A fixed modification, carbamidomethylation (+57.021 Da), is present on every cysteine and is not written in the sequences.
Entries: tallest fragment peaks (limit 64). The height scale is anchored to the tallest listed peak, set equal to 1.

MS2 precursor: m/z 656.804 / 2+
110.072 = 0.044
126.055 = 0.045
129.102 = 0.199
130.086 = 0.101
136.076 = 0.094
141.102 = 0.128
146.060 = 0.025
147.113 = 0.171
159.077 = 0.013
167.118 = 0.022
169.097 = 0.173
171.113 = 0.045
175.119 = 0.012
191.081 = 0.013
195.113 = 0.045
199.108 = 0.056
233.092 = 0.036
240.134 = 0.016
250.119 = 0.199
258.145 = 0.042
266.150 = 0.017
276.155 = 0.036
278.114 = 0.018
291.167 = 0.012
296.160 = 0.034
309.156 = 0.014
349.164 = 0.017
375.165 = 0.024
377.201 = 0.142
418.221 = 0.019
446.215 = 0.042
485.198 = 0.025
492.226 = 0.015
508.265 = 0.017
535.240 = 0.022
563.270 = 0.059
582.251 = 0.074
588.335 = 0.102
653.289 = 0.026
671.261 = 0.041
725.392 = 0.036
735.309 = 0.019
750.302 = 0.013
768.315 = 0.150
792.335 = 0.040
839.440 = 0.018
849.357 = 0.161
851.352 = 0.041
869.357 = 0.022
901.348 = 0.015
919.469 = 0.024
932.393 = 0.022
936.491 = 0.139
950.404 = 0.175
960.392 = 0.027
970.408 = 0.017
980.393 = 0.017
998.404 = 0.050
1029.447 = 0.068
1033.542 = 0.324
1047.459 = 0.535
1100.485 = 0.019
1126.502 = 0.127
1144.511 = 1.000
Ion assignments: y1 +K 147.11; y2 +E 276.16; y3 +T 377.20; y4 +D 492.23; y5 +A 563.27; y7 +GD 735.31; y8 +G 792.34; y9 +G 849.36; y10 +T 950.40; y11 +P 1047.46; y12 +P 1144.51; b2 +PA 169.10; b3 +P 266.15; y1-H2O 129.10; y1-NH3 130.09; y2-H2O 258.15; y10-H2O 932.39; y11-H2O 1029.45; y12-H2O 1126.50; a2 141.10; int. TG 159.08; int. PP-CO 167.12; int. PT-CO 171.11; int. PP 195.11; int. PT 199.11; int. PPT 296.16; int. PTGGGD 485.20
Plausible peptides:
1. PAPPTGGGDADTEK - 99%
Theoretical neutral mass: 1311.5943 Da
Matched intensity: 66%
Cleavages seen: 11 of 13
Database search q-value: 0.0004
Protein: RNA-binding protein RO60 (LOC118262329, A0A9R0CU51)
Precursor neutral mass: 1311.593 Da
Order not shown by the fragments: P1-A2, G8-D9

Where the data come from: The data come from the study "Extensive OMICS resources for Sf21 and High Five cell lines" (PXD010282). The study's record names Spodoptera frugiperda and Trichoplusia ni. Sample conditions: strain: Sf21; material: cells; extract: tryptic peptides, high pH reversed-phase prefractionated; method: MaxQuant Andromeda peak list, HCD FTMS. Digestion: trypsin. These are deconvoluted peaks, so an ion of higher charge, the precursor included, can appear at its 1+ m/z.